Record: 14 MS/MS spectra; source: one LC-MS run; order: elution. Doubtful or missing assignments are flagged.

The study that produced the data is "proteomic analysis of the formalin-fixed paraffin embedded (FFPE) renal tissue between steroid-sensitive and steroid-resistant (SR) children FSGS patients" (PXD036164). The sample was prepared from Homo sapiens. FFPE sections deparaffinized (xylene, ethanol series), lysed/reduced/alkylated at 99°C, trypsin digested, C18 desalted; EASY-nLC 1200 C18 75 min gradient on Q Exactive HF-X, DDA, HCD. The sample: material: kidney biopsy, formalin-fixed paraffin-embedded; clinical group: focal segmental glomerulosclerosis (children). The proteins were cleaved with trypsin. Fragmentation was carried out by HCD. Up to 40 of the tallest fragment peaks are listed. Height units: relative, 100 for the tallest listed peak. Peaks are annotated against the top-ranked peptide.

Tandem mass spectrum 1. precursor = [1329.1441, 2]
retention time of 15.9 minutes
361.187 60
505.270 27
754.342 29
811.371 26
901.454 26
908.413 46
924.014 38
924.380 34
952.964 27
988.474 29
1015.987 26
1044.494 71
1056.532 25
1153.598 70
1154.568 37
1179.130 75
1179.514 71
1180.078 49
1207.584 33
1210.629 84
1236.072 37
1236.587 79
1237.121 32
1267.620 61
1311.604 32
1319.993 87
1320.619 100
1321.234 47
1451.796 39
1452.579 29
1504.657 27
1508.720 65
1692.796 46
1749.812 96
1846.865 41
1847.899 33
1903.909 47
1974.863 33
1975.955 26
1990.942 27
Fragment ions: p-NH3²⁺ at 1320.62 | y12 at 1210.63 | y11 at 1153.60 | y3 at 361.19 | y21 at 1903.91 | b11 at 908.41 | y27²⁺ at 1207.58 | b9 at 754.34 | b19 at 1504.66 | b10 at 811.37 | y10 at 1056.53
Rank 1: GEGGP(ox)P(ox)GVAGPP(ox)GGSGPAGPP(ox)GP(ox)QGVKGER
Certainty: very low, 25%
Next best: GEGGP(ox)P(ox)GVAGPP(ox)GGSGPAGP(ox)P(ox)GPQGVKGER [very low, 5%]
Localization is not certain.
Neutral mass: 2656.274 Da

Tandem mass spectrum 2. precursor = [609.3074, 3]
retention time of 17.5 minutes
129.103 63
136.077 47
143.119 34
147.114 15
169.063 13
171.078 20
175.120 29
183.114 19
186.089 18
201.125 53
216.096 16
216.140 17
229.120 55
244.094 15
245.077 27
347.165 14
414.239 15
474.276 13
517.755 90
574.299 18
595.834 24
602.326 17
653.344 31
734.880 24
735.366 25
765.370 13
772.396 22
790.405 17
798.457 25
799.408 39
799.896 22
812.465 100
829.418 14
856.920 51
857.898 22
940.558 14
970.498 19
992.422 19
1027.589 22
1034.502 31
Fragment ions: nothing assigned
Rank 1: no peptide assigned
Neutral mass: 1824.900 Da

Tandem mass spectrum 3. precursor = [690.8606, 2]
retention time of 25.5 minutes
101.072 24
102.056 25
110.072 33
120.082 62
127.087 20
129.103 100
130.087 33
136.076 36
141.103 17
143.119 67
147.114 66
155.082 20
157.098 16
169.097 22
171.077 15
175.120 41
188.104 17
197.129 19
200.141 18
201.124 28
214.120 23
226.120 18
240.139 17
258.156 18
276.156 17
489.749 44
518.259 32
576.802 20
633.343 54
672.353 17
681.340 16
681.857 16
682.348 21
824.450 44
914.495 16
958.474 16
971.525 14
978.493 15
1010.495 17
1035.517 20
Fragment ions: y1-H2O at 129.10 | y1 at 147.11 | immonium F at 120.08 | y11²⁺ at 633.34 | y1-NH3 at 130.09 | a2 at 201.12 | immonium E at 102.06 | p-NH3²⁺ at 682.35 | y10²⁺ at 576.80 | y2 at 276.16 | y9 at 1010.50 | p-H2O²⁺ at 681.86 | b9 at 958.47
Rank 1: DLK(me)SELSGNFEK
Certainty: high, 90%
PTMs: methylation on K3
Mass error: +9.7 ppm
Share of listed intensity explained: 42%
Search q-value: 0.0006
Neutral mass: 1379.707 Da

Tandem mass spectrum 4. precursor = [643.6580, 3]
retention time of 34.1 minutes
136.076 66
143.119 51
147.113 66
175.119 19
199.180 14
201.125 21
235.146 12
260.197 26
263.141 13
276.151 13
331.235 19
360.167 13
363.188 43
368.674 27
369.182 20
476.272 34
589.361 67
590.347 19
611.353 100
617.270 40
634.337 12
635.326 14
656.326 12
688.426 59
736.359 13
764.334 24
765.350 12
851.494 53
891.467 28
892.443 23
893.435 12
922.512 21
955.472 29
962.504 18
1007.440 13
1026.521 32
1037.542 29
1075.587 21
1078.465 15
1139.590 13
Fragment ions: y5 at 589.36 | y1 at 147.11 | immonium Y at 136.08 | y6 at 688.43 | y7 at 851.49 | y3 at 363.19 | b5 at 617.27 | y4 at 476.27 | y9 at 1037.54 | b6 at 764.33 | y8 at 922.51 | int. LS at 201.13 | b9 at 1078.47 | b8 at 1007.44 | y2 at 276.15 | int. YV at 263.14 | int. YV-CO at 235.15
Rank 1: GQK(me)C(cam)EFQDAYVLLSEK
Certainty: low, 60%
Next best: GQKC(cam)E(me)FQDAYVLLSEK [very low, 25%]
Localization is not certain.
Neutral mass: 1927.952 Da

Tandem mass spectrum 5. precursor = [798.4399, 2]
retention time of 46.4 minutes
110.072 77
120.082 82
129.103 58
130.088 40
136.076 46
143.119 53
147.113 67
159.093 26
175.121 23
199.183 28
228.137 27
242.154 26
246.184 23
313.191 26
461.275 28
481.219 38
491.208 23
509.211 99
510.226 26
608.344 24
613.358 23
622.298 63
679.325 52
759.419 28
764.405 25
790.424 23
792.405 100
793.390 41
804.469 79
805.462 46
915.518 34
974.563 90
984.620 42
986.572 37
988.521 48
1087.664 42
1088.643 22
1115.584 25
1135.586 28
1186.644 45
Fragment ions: b8 at 792.41 | b5 at 509.21 | y9 at 974.56 | immonium F at 120.08 | y7 at 804.47 | immonium H at 110.07 | y1 at 147.11 | b6 at 622.30 | y1-H2O at 129.10 | b7 at 679.33 | b10 at 988.52 | y10 at 1087.66 | y1-NH3 at 130.09 | a5 at 481.22 | b11 at 1135.59 | y4 at 461.28 | a8 at 764.41 | y5 at 608.34 | y2 at 246.18 | b5-H2O at 491.21
Rank 1: (fo)-GGQTHLGLPVFNTVK
Certainty: low, 60%
Next best: GGQT(fo)HLGLPVFNTVK [very low, 5%]
Localization is not certain.
Neutral mass: 1594.865 Da

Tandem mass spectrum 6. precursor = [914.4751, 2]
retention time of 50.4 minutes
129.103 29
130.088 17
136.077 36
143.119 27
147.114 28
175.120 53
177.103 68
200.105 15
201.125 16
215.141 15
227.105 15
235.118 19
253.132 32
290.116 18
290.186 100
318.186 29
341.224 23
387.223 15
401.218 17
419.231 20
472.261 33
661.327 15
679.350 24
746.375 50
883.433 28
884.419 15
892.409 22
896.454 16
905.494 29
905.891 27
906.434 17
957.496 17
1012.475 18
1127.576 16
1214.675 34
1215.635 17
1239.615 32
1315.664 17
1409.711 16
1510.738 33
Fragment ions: a2 at 290.19 | a1 at 177.10 | y6 at 746.38 | b4-H2O at 472.26 | y13 at 1510.74 | y10 at 1239.62 | y1-H2O at 129.10 | b2 at 318.19 | y1 at 147.11 | y7 at 883.43 | b3 at 419.23 | int. HP at 235.12 | y8 at 1012.48 | b3-H2O at 401.22 | y1-NH3 at 130.09 | y12 at 1409.71 | int. PE at 227.11 | y11-NH3²⁺ at 661.33 | int. LT at 215.14
Rank 1: (cam)-FLTAVNLEHPEMLEK
Certainty: moderate, 65%
Neutral mass: 1826.936 Da

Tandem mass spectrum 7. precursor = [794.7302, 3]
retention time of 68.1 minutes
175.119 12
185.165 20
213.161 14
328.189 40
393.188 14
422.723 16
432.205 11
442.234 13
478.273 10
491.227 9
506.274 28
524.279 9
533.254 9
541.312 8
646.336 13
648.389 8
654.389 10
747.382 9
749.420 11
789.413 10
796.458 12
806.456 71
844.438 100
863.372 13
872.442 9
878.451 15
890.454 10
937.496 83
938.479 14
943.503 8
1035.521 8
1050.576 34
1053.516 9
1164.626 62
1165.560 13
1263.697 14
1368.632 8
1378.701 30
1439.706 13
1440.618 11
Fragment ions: y7 at 844.44 | b5 at 506.27 | y7²⁺ at 422.72 | b4 at 393.19 | y5 at 646.34 | y1 at 175.12 | y3 at 432.21 | b7 at 789.41 | b8 at 890.45 | b8-H2O at 872.44 | b9 at 1053.52 | y6 at 747.38 | y4 at 533.25 | b9-H2O at 1035.52 | b12 at 1368.63 | y8 at 943.50
Rank 1: (fo)-HLGGIPWTYAEDAVPTLTPC(cam)R
Certainty: moderate, 80%
Neutral mass: 2381.169 Da

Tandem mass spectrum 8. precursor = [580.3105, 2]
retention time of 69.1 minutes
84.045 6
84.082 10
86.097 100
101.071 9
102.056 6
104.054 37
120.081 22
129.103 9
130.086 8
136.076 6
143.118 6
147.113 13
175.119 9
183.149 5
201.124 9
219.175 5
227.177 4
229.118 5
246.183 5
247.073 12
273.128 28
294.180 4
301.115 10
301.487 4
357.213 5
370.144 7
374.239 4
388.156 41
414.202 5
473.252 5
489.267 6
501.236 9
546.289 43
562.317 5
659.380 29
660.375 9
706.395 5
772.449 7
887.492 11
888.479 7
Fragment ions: immonium L/I at 86.10 | y5 at 546.29 | b3 at 388.16 | immonium M at 104.05 | y6 at 659.38 | b2 at 273.13 | y1 at 147.11 | int. MD at 247.07 | y8 at 887.49 | int. GDQ at 301.12 | immonium K-NH3 at 84.08 | immonium Q at 101.07 | int. DL-CO at 201.12 | y1-H2O at 129.10 | b4 at 501.24 | y1-NH3 at 130.09 | b3-H2O at 370.14 | y7 at 772.45 | immonium Q-NH3 at 84.05 | y4 at 489.27 | y3-NH3 at 357.21 | y2 at 246.18 | int. DL at 229.12 | int. LGDQ at 414.20 | y3 at 374.24 | int. LL at 227.18
Rank 1: (fo)-IMDLLGDQVK
Certainty: high, 85%
PTMs: formylation on the N-terminus
Mass error: +9.5 ppm
Share of listed intensity explained: 82%
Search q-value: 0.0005
Neutral mass: 1158.606 Da

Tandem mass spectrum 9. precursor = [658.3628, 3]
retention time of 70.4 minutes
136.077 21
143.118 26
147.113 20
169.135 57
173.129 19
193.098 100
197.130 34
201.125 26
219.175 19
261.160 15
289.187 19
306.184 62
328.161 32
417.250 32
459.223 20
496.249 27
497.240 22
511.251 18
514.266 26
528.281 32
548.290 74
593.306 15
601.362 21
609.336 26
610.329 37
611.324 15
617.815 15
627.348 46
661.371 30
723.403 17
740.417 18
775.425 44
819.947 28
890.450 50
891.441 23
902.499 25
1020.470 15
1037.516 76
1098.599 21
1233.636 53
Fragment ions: nothing assigned
Rank 1: no reliable match
Neutral mass: 1972.067 Da

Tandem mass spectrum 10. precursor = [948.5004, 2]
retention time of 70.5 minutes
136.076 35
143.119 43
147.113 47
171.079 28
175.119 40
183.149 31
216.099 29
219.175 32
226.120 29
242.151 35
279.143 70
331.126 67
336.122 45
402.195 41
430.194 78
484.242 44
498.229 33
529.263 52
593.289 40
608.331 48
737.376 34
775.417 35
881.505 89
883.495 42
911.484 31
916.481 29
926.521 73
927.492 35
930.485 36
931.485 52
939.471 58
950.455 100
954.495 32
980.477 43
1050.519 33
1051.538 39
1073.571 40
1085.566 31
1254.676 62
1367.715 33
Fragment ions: b4 at 430.19 | b3 at 331.13 | b5 at 529.26 | y1 at 147.11 | immonium Y at 136.08 | y6 at 737.38 | y12 at 1367.72 | b2 at 216.10
Rank 1: (cam)-ASDVVLGFAELEGYLQK
Certainty: low, 40%
Neutral mass: 1894.986 Da

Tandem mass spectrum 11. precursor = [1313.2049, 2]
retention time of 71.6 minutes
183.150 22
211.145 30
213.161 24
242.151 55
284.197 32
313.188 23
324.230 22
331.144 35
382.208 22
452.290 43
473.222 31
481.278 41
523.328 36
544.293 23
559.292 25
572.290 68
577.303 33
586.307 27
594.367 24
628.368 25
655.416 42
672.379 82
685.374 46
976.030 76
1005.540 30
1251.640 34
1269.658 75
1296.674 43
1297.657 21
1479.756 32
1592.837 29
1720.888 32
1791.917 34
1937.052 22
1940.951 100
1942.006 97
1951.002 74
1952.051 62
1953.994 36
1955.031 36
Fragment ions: y6 at 672.38 | b6 at 572.29 | int. VAA at 242.15 | b7 at 685.37 | int. PILQ at 452.29 | int. PILQA at 523.33 | y3-H2O at 331.14 | b3 at 284.20 | b2 at 213.16 | int. LQA at 313.19 | a6 at 544.29 | int. IPL at 324.23
Rank 1: IVAAGC(cam)IPLTLGGDHTITYPILQAM
Certainty: low, 60%
Neutral mass: 2624.395 Da

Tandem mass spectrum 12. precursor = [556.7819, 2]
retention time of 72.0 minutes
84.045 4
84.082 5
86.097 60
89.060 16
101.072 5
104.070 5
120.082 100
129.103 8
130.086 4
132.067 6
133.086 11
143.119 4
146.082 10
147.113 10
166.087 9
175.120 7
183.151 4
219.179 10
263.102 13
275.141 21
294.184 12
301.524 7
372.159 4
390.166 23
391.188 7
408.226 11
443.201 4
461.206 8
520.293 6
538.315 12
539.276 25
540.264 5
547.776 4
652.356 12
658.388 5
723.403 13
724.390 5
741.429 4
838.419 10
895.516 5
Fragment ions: immonium F at 120.08 | immonium L/I at 86.10 | b3 at 390.17 | b2 at 275.14 | int. FD at 263.10 | y2 at 294.18 | y5 at 652.36 | y3 at 408.23 | y1 at 147.11 | y7 at 838.42 | y1-H2O at 129.10 | b4 at 461.21 | immonium K-NH3 at 84.08 | y1-NH3 at 130.09 | p-H2O²⁺ at 547.78 | b4-H2O at 443.20 | b3-H2O at 372.16
Rank 1: (fo)-VFDAIMNFK
Certainty: high, 85%
PTMs: formylation on the N-terminus
Mass error: +10.8 ppm
Share of listed intensity explained: 62%
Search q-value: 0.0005
Neutral mass: 1111.549 Da

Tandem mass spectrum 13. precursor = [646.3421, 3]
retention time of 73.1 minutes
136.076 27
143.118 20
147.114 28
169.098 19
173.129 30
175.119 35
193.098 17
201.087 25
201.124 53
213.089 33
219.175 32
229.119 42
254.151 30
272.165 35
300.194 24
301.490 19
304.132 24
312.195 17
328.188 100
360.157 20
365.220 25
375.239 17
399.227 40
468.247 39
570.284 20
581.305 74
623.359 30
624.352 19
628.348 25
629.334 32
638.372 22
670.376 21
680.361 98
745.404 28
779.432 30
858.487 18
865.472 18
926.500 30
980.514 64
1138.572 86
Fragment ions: b3 at 328.19 | y6 at 680.36 | y10 at 1138.57 | a2 at 201.12 | b2 at 229.12 | b4 at 399.23 | b5-H2O at 468.25 | int. PD at 213.09 | y8 at 926.50 | y7 at 779.43 | y1 at 147.11 | y3 at 365.22 | int. AE at 201.09 | a3 at 300.19 | b7 at 670.38 | int. PDF at 360.16
Rank 1: (fo)-SLVASLAEPDFVVTDFAK
Certainty: high, 90%
PTMs: formylation on the N-terminus
Mass error: +11.1 ppm
Share of listed intensity explained: 51%
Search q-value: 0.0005
Neutral mass: 1936.004 Da

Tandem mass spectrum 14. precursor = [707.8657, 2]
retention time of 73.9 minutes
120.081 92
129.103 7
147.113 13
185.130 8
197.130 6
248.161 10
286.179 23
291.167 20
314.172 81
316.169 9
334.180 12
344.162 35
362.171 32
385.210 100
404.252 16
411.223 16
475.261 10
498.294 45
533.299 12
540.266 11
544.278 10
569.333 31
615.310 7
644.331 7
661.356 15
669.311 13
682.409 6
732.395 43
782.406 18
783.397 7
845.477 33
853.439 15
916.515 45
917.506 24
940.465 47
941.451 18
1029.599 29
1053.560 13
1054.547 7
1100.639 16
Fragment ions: immonium F at 120.08 | int. ALE at 314.17 | y8 at 940.47 | b3-H2O at 344.16 | b3 at 362.17 | y6 at 782.41 | y3 at 411.22 | y7 at 853.44 | y1 at 147.11 | y9 at 1053.56 | y5 at 669.31 | a3 at 334.18 | y4 at 540.27 | b4 at 475.26 | y2 at 248.16 | b5-H2O at 544.28 | y11²⁺ at 644.33 | y1-H2O at 129.10 | b6-H2O at 615.31
Rank 1: (fo)-VSFLSALEEYTK
Certainty: high, 85%
PTMs: formylation on the N-terminus
Mass error: +9.9 ppm
Share of listed intensity explained: 47%
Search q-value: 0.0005
Neutral mass: 1413.717 Da